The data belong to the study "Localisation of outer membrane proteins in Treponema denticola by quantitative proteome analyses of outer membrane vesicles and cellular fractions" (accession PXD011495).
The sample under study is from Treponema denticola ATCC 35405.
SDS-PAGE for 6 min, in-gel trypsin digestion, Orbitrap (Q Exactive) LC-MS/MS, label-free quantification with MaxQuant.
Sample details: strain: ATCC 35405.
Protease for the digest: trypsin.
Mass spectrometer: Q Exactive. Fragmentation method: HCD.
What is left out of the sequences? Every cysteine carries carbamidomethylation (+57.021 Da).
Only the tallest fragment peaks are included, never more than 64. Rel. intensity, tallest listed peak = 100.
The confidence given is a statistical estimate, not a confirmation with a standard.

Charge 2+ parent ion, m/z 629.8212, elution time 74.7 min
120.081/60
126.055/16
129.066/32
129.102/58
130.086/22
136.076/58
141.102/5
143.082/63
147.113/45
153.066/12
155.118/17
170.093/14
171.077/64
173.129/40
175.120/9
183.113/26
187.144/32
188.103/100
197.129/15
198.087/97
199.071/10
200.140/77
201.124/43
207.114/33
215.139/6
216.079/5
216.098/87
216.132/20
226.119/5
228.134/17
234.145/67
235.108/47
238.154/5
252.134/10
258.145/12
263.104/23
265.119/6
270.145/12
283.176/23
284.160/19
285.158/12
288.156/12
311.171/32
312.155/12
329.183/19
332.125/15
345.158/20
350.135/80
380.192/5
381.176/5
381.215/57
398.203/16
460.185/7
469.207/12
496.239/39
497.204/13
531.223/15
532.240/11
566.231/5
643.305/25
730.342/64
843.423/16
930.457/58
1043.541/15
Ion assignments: y1 +K (147.113) | y2 +S (234.145) | y3 +F (381.215) | y4 +D (496.239) | y5 +F (643.305) | y6 +S (730.342) | y7 +I (843.423) | y8 +S (930.457) | y9 +I (1043.541) | b2 +NT (216.098) | b3 +I (329.183) | y1-H2O (129.102) | y1-NH3 (130.086) | y2-H2O (216.132) | b2-H2O (198.087) | b2-NH3 (199.071) | b3-H2O (311.171) | b3-NH3 (312.155) | b4-H2O (398.203) | a2 (188.103) | internal IS-CO (173.129) | internal IS-H2O (183.113) | internal TI-CO (187.144) | internal TI-H2O (197.129) | internal IS (201.124) | internal SF-CO (207.114) | internal TI (215.139) | internal SF (235.108) | internal FD (263.104) | internal SIS-H2O (270.145) | internal SIS (288.156) | internal SFD-H2O (332.125) | internal SFD (350.135) | internal SFDF (497.204) | immonium F (120.081)
Peptide: NTISISFDFSK, firm, 99%
PTMs: none; Chemical formula: C57H87N13O19; Theoretical neutral mass: 1257.6241 Da; Precursor mass error: +3.0 ppm; Protein: DUF2271 domain-containing protein (TDE_0525, Q73QB8); Position in protein: 29-39; Taxon: Treponema denticola; Measured neutral mass: 1257.628 Da; Residues whose order the peaks leave open: N1-T2